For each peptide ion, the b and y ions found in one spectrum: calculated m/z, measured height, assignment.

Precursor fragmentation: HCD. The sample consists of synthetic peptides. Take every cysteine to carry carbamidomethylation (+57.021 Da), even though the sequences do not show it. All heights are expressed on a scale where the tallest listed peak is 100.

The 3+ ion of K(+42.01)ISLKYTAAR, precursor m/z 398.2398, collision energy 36
175.119:32.01 y1
246.156:9.00 y2
284.197:18.99 b2
317.193:30.00 y3
355.203:11.00 y6++
371.229:22.00 b3
418.241:73.00 y4
455.261:4.00 y8++
581.304:100.00 y5
709.399:37.01 y6
822.483:6.00 y7
909.515:6.00 y8

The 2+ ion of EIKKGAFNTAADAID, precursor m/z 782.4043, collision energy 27
243.134:10.00 b2
247.129:30.00 y2
318.166:5.00 y3
433.193:2.00 y4
495.274:1.00 b9++
499.324:2.00 b4
504.230:5.00 y5
530.793:6.00 b10++
566.311:9.00 b11++
575.267:3.00 y6
597.293:3.00 y12++
623.825:100.00 b12++
627.382:5.00 b6
659.344:93.99 b13++
661.341:8.00 y13++
715.886:56.01 b14++
717.883:5.00 y14++
774.451:7.00 b7
790.358:2.00 y8
888.494:7.00 b8
989.541:7.00 b9
1060.579:14.00 b10
1065.485:1.00 y11
1131.616:11.00 b11
1193.580:4.00 y12
1246.643:9.00 b12
1317.680:18.99 b13
1321.675:2.00 y13

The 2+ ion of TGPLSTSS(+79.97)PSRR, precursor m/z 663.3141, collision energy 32
159.076:9.00 b2
175.119:89.01 y1
256.129:66.02 b3
331.220:8.00 y2
369.213:23.00 b4
456.245:10.00 b5
479.211:18.01 y8++
515.305:100.00 y4
557.293:8.00 b6
584.280:81.01 y10++
612.790:26.00 y11++
682.303:15.00 y5
769.335:24.00 y6
870.383:41.99 y7
957.415:68.02 y8
1070.499:18.99 y9
1151.509:17.00 b11

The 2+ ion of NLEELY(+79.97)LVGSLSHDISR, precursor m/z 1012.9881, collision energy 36
175.119:16.00 y1
228.134:35.01 b2
262.151:8.00 y2
357.177:22.00 b3
375.235:27.00 y3
486.219:16.00 b4
490.262:11.00 y4
627.321:13.00 y5
714.353:22.00 y6
827.437:12.00 y7
842.333:5.00 b6
914.469:16.00 y8
971.490:100.00 y9
1070.559:52.00 y10
1183.643:39.99 y11
1426.673:16.00 y12

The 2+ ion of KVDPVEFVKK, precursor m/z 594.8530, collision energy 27
147.113:21.00 y1
228.171:14.00 b2
275.208:16.00 y2
343.198:64.99 b3
374.276:4.00 y3
423.758:5.00 y7++
481.271:8.00 y8++
521.345:9.00 y4
530.805:11.00 y9++
539.319:2.00 b5
650.387:6.00 y5
668.361:8.00 b6
749.456:1.00 y6
815.430:10.00 b7
846.508:100.00 y7
914.498:30.00 b8
961.535:72.02 y8
1042.593:18.99 b9
1060.604:42.99 y9

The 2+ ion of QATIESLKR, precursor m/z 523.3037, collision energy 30
175.119:37.01 y1
200.103:26.00 b2
301.151:7.00 b3
303.214:10.00 y2
316.690:4.00 y5++
373.232:14.00 y6++
416.298:9.00 y3
423.756:23.00 y7++
459.274:11.00 y8++
503.330:58.98 y4
543.277:1.00 b5
632.373:100.00 y5
745.457:37.99 y6
846.504:87.99 y7
917.541:15.00 y8

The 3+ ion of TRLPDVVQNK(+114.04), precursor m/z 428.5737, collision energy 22
252.132:9.00 y3++
261.156:16.00 y1
292.164:5.00 b5++
301.666:7.00 y4++
341.698:14.00 b6++
371.240:4.00 b3
375.199:23.00 y2
391.232:17.00 b7++
455.261:4.00 b8++
503.257:15.00 y3
512.283:1.00 b9++
583.320:37.01 b5
602.326:11.00 y4
682.388:100.00 b6
781.457:23.00 b7
909.515:2.00 b8